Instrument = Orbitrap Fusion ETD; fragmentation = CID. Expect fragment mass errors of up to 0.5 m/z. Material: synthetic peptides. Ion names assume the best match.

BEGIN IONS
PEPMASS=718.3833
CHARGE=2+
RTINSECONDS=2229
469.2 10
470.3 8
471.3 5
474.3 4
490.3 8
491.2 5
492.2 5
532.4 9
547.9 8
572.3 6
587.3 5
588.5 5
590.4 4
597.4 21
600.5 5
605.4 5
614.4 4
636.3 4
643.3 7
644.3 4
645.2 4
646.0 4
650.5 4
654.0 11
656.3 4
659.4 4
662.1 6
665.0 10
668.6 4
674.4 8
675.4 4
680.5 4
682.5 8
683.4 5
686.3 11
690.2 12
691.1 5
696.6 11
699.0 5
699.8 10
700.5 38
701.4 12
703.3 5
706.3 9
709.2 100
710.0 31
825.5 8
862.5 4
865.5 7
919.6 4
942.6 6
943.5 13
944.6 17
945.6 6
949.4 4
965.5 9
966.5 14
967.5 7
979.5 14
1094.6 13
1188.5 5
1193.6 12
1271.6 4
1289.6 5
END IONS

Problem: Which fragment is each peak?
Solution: 709.2 [prec-H2O++]; 700.5 [b_6-H2O or y_6-H2O]; 597.4 [y_10++]; 944.6 [b_8-NH3]; 979.5 [y_8]; 943.5 [b_8-H2O]; 1094.6 [y_9]; 1193.6 [y_10]; 654.0 [y_11++]; 532.4 [y_5]; 490.3 [y_8++]; 865.5 [y_7]; 945.6 [b_8-NH3 isotope]; 1188.5 [b_10]; 1271.6 [b_11-H2O]

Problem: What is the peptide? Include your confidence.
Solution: EIVDNFWGKVTK
Chance of being right: 0.99
Not ruled out: nothing close